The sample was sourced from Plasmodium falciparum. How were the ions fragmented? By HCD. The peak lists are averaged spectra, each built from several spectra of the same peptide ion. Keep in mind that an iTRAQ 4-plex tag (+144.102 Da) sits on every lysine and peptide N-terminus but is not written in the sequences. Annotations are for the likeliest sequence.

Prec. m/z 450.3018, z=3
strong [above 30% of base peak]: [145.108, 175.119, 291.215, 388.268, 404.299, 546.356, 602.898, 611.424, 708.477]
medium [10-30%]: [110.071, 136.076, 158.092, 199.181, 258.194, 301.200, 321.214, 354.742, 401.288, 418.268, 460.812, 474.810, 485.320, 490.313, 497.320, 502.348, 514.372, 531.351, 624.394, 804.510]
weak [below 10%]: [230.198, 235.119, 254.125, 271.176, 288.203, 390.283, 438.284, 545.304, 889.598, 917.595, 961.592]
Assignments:
tag ion: 145.108
y1-17: 158.092
y1: 175.119
a1: 230.198
b1: 258.194
y2-17: 271.176
y2: 288.203
b4(2+): 321.214
y6(2+): 354.742
y3: 401.288
b6(2+): 418.268
b7(2+): 474.810
b3: 485.320
y4: 514.372
b8(2+): 531.351
y9(2+): 546.356
y5: 611.424
b4-17: 624.394
y6: 708.477
y8-17: 961.592
Sequence: LINRPPIILR (99%)
Mods: only the fixed ones | Explained intensity: 50% | Backbone bonds with an ion: 8 of 9 | Residues the ladder does not order: I2-N3